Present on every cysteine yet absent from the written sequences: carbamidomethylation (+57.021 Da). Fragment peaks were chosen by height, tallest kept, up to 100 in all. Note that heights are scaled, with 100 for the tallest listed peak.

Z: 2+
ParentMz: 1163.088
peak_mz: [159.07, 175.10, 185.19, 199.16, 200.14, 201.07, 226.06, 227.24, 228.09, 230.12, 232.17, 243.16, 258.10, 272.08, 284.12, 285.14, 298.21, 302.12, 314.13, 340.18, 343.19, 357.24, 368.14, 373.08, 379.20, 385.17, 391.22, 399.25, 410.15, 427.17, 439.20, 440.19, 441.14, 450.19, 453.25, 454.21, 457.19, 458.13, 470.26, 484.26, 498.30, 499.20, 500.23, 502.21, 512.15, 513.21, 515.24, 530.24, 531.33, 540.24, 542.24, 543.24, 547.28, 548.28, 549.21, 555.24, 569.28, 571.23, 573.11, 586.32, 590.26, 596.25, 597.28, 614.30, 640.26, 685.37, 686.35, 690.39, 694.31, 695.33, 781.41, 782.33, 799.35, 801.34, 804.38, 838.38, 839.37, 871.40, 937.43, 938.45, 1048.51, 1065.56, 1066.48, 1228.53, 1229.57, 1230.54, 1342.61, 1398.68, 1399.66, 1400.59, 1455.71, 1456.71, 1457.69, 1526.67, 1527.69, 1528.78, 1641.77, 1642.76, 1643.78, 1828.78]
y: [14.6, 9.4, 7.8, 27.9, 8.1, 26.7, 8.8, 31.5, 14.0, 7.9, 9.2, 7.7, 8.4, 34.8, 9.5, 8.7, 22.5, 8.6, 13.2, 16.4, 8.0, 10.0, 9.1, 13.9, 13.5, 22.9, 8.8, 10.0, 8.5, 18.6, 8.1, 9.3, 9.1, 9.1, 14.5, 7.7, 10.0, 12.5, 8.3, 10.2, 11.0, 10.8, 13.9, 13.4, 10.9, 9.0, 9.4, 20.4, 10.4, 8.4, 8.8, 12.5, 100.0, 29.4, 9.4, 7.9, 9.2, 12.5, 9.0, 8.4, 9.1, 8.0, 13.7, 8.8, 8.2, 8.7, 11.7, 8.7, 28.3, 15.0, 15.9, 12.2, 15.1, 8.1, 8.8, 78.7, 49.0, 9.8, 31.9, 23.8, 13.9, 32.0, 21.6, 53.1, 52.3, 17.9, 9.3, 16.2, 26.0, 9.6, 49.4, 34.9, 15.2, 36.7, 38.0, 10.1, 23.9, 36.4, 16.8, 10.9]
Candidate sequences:
  LIAEAWDAGGLYQVGSFPAFGR, very high
Protein: Glycogen debranching enzyme GlgX (Tery_5016, Q10UZ6) | Residues: 385-406 | Precursor neutral mass: 2324.161 Da
Peak labels:
Imm-W: 159.07
y1: 175.10
a2: 199.16
b2: 227.24
y2: 232.17
b3: 298.21
y3: 379.20
a4: 399.25
b4: 427.17
y4: 450.19
a5: 470.26
b5: 498.30
y5-NH3: 530.24
y5: 547.28
y5+i: 548.28
y6: 694.31
y6+i: 695.33
y7: 781.41
b7: 799.35
y8: 838.38
y8+i: 839.37
y9: 937.43
y9+i: 938.45
y10-NH3: 1048.51
y10: 1065.56
y10+i: 1066.48
y11: 1228.53
y13: 1398.68
y14: 1455.71
y14+i: 1456.71
y15: 1526.67
b15-NH3: 1527.69
b15-NH3+i: 1528.78
y16: 1641.77

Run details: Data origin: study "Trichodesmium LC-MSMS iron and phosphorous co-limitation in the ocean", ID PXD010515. Organism(s): Trichodesmium erythraeum IMS101. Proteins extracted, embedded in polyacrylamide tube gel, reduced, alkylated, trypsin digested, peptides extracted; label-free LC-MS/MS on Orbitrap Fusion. The sample: strain: IMS101. Digestion: trypsin. Measured on Orbitrap Fusion. Fragment masses are of low resolution, good to about 0.5 m/z.